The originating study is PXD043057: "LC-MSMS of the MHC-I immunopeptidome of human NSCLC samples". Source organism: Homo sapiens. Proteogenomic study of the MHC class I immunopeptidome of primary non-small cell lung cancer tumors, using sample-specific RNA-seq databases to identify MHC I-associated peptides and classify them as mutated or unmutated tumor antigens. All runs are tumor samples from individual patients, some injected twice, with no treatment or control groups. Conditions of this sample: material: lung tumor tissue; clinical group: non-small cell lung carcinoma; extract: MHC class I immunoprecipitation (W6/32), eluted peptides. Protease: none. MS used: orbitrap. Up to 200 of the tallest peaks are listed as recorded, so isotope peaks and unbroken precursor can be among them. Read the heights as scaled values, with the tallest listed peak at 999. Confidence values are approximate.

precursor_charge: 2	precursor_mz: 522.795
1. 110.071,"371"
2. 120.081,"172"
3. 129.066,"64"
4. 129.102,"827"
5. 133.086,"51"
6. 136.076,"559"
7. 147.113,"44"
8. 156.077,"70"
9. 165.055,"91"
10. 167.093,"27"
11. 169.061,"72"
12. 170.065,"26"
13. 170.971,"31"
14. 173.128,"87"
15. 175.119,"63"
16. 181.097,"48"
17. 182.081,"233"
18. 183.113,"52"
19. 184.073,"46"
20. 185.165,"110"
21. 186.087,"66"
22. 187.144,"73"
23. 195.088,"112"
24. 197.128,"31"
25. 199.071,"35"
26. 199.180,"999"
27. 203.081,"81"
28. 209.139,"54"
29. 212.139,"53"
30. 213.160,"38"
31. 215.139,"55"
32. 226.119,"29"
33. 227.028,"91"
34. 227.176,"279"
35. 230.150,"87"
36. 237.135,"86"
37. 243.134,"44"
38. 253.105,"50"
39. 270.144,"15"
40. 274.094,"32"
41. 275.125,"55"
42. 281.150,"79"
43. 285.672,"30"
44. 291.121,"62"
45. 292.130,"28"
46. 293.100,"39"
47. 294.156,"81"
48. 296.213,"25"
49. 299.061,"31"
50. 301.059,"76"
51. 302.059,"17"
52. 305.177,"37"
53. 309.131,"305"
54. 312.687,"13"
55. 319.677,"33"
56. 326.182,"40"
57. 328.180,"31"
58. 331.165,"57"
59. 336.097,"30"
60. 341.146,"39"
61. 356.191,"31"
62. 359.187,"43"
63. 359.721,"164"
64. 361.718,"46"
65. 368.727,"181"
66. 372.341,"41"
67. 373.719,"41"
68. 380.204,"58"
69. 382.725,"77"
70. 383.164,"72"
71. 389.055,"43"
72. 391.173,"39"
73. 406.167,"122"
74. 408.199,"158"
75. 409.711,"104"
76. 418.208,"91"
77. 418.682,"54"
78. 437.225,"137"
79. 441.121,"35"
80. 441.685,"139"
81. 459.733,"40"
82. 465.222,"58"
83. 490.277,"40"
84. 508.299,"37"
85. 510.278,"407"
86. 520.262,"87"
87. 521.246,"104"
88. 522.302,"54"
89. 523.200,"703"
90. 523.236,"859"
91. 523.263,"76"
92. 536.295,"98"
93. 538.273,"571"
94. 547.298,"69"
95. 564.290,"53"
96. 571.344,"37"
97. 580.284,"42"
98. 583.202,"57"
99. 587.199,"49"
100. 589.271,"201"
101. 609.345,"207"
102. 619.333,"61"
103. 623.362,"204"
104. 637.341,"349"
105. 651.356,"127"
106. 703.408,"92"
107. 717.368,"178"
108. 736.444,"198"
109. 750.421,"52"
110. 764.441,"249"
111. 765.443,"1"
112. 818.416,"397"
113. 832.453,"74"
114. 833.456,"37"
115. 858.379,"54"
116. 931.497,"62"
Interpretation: LLTKNGHVY
Estimated confidence: near certain
Modifications: none; Theoretical neutral mass: 1043.5764 Da; Cleavages seen: 7 of 8; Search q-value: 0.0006; From protein: FACT complex subunit SSRP1 (SSRP1, Q08945); Residues: 64-72; Precursor neutral mass: 1043.575 Da; Order not shown by the fragments: N5-G6
Peak assignments: 182.081 -> y1 +Y, 281.150 -> y2 +V, 418.208 -> y3 +H, 589.271 -> y5 +NG, 717.368 -> y6 +K, 359.187 -> y6 2+, 818.416 -> y7 +T, 409.711 -> y7 2+, 931.497 -> y8 +L, 227.176 -> b2 +LL, 764.441 -> b7, 382.725 -> b7 2+, 373.719 -> b7-H2O 2+, 199.180 -> a2, 736.444 -> a7, 294.156 -> internal GHV, 309.131 -> internal NGH, 408.199 -> internal NGHV, 437.225 -> internal KNGH, 110.071 -> imm H, 136.076 -> imm Y, 765.443 -> b7 iso1